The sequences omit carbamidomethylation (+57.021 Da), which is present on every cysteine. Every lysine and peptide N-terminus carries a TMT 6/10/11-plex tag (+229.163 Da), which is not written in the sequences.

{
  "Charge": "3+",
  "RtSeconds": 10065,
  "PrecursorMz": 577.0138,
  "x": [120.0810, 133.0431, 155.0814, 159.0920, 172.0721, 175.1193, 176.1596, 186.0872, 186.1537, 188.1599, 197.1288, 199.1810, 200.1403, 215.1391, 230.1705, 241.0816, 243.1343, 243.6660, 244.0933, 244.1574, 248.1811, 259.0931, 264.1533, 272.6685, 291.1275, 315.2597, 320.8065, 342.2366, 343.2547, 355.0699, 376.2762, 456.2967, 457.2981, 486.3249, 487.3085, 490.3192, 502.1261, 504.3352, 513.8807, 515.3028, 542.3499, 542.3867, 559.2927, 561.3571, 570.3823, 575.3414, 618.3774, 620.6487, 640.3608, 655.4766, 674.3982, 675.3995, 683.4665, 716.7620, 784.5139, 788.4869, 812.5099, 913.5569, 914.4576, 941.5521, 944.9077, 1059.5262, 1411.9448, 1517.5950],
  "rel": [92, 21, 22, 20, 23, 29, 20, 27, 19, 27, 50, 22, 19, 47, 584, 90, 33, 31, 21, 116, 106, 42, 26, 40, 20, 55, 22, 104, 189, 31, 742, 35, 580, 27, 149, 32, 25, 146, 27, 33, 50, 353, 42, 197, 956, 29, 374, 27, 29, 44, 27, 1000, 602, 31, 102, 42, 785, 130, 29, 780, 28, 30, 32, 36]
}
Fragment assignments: 376.2762 y1+ | 504.3352 y2+ | 561.3571 y3+ | 618.3774 y4+ | 675.3995 y5+ | 788.4869 y6+ | 343.2547 b1+ | 457.2981 b2+ | 570.3823 b3+ | 683.4665 b4+ | 812.5099 b5+ | 941.5521 b6+ | 486.3249 y2-H2O+ | 487.3085 y2-NH3+ | 244.1574 y2-NH3++ | 272.6685 y3-NH3++ | 315.2597 a1+ | 542.3867 a3+ | 784.5139 a5+ | 913.5569 a6+ | 172.0721 int(GGG) | 186.0872 int(GQ) | 215.1391 int(LE-CO) | 241.0816 int(EE-H2O) | 243.1343 int(LE) | 259.0931 int(EE) | 230.1705 intact tag
Top candidate: LNILEEIGGGQK
Assignment confidence: 99%
Molecular formula: C71[13C]8H135N17[15N]2O23
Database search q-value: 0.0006
Source protein: Plastin-2 (LCP1, P13796)
Location: 504-515
Taxon: Homo sapiens
Residues the ladder does not order: none

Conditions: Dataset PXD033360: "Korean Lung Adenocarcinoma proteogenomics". organism=Homo sapiens. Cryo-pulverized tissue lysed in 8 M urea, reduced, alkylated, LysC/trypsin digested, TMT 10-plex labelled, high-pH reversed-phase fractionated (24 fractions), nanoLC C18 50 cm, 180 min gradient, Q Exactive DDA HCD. For digestion, trypsin was used. Which instrument and fragmentation? Q Exactive and HCD.